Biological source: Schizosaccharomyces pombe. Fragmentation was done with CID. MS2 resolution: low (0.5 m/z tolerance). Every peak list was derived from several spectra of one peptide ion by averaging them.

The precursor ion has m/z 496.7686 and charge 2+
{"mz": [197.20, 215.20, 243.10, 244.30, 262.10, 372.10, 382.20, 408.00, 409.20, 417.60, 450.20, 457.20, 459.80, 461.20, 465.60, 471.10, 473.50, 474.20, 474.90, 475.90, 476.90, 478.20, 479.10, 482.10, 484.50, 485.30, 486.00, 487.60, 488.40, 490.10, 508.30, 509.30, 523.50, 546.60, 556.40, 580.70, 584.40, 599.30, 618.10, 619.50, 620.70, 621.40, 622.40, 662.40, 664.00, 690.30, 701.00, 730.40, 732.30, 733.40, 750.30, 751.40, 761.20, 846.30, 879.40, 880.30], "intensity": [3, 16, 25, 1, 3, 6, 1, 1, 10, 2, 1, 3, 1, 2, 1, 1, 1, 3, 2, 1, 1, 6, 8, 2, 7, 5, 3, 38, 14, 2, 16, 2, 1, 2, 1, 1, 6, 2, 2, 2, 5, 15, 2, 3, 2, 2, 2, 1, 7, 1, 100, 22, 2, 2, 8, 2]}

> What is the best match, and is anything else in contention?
{"LEEIVFDK": "99%"}

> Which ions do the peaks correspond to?
262.10 y2, 409.20 y3, 508.30 y4, 621.40 y5, 750.30 y6, 879.40 y7, 243.10 b2, 372.10 b3, 584.40 b5, 732.30 y6-H2O, 215.20 a2, 457.20 a4, 487.60 precursor-H2O++, 509.30 y4 iso1, 622.40 y5 iso1, 751.40 y6 iso1, 880.30 y7 iso1

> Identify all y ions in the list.
y2, y3, y4, y5, y6 and y7.

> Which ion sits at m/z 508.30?
m/z 508.30 is assigned as y4, that is, the last 4 residues (VFDK), charge 1+.